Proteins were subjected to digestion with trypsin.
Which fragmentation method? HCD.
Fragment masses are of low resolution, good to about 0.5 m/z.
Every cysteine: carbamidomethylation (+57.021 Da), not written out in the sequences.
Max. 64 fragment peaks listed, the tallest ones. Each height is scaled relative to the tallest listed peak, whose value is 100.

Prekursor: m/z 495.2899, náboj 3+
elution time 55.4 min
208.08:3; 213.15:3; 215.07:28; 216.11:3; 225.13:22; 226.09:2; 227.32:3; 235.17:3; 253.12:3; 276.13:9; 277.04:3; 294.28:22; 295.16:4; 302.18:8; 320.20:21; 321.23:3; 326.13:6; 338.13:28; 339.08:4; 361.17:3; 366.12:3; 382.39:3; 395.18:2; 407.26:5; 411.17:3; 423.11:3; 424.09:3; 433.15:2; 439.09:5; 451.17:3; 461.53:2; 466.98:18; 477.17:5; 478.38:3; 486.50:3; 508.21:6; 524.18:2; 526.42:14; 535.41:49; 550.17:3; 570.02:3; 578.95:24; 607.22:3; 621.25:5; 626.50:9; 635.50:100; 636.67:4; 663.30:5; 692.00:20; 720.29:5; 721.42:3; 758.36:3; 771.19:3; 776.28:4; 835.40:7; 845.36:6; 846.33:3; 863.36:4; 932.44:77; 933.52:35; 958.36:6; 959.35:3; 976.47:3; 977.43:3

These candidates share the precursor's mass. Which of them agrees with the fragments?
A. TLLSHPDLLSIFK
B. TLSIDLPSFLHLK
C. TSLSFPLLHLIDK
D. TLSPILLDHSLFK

A fits best. Matches (b and y ions) = 16 for A, 5 for B, 2 for C and 7 for D.

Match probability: 99%
Annotation:
  215.07 b2
  276.13 y2-18
  294.28 y2
  407.26 y3
  466.98 y8^2+
  477.17 y4-17
  526.42 y9-18^2+
  535.41 y9^2+
  578.95 y10^2+
  607.22 y5
  626.50 y11-18^2+
  635.50 y11^2+
  692.00 y12^2+
  720.29 y6
  721.42 y6 M+1
  835.40 y7
  932.44 y8
  933.52 y8 M+1